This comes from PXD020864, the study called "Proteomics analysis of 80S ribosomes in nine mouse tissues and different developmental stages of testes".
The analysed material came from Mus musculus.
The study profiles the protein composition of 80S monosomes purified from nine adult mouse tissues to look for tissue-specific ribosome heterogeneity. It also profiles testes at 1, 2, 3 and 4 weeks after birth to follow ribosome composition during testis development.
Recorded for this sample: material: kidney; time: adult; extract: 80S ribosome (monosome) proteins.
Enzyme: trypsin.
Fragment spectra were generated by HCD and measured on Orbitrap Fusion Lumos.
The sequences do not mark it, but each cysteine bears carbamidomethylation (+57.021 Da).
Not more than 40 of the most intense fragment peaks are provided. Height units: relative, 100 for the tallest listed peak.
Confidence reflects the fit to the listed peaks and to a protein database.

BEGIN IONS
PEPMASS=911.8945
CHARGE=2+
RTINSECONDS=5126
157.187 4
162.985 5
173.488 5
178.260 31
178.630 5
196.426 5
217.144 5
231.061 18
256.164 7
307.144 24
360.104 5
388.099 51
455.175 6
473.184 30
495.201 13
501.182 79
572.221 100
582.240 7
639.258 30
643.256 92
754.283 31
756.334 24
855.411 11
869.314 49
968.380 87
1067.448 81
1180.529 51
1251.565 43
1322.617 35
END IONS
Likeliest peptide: unknown
Precursor neutral mass: 1821.774 Da